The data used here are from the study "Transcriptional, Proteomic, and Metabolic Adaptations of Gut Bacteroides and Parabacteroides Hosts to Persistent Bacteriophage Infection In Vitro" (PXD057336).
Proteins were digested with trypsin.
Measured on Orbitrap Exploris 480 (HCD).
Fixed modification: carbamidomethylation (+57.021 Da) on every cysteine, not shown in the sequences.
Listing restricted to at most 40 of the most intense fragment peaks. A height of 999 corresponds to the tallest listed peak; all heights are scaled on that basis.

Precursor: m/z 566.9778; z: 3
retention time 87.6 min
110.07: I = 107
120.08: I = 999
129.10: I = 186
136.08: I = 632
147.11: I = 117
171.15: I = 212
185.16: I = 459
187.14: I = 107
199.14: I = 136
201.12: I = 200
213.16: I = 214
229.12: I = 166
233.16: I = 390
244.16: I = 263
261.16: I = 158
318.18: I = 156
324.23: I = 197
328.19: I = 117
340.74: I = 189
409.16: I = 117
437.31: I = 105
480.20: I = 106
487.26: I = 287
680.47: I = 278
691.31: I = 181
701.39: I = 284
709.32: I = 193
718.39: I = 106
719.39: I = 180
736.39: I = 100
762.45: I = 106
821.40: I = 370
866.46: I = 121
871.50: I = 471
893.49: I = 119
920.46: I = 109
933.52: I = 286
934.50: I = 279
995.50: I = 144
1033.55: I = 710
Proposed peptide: ETGHVNAYFPLLIPK
Confidence: 0.90
Mods: none; Intensity explained: 36%; Bond coverage: 4 of 14; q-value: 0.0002; Observed mass: 1697.912 Da
Explained peaks: immonium H (110.07), immonium F (120.08), y1-H2O (129.10), immonium Y (136.08), y1 (147.11), y2 (244.16), int PLL (324.23), y6^2 (340.74), int PLLI (437.31), y6 (680.47), b7-H2O (691.31), b7 (709.32)